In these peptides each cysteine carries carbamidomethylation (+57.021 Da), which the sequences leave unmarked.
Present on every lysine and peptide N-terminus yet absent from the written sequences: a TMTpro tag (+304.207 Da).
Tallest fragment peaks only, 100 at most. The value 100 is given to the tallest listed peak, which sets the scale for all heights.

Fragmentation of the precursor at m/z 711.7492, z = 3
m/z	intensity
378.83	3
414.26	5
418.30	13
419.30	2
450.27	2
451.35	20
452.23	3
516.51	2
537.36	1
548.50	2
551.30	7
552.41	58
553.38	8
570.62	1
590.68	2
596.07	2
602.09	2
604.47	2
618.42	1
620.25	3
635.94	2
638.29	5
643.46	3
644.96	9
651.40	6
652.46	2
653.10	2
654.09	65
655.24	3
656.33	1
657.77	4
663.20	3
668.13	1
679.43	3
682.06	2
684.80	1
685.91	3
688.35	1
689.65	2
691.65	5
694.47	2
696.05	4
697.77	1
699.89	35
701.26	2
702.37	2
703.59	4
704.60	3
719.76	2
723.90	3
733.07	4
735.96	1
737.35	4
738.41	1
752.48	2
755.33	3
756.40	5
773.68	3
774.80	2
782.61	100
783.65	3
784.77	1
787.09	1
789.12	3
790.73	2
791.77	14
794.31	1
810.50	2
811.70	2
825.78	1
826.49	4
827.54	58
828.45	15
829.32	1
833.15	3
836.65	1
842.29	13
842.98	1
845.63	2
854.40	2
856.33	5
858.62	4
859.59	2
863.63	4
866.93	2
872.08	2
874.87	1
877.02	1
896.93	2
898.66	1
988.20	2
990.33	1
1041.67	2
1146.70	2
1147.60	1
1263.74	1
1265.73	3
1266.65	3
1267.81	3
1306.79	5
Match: IPQLAPPASDSTVTK [99%]
Modified residues: only the fixed ones
Calculated monoisotopic mass: 2132.2338 Da
Protein: Serine/threonine-protein kinase N2 (PKN2, Q16513)
Position in protein: 551-565
Organism: Homo sapiens
Observed mass: 2132.226 Da
Assignments:
y1+	451.35
y2+	552.41
y3+	651.40
y7+	1041.67
y10+	1306.79
y10++	654.09
y14++	858.62
b1+	418.30
b3+	643.46
b5+	827.54
b13++	791.77
b14++	842.29
y10-H2O++	644.96
b13-H2O++	782.61
b1+ iso1	419.30
y1+ iso1	452.23
y2+ iso1	553.38
y3+ iso1	652.46
b5+ iso1	828.45

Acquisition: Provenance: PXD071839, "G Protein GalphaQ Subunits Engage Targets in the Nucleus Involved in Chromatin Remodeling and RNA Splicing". The sample derives from Homo sapiens. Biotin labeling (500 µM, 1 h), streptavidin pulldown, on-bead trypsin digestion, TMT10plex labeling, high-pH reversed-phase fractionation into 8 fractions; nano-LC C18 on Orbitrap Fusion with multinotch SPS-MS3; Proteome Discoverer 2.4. Sample details: strain: HEK293A; material: cells; extract: streptavidin pulldown of biotinylated proteins; multiplexed conditions: Galphaq(Q209L)-TurboID, Galphaq(wild type)-TurboID, TurboID-CaaX control. Digested with trypsin. Recorded with CID fragmentation (instrument: Orbitrap Fusion). Fragment tolerance: 0.5 m/z.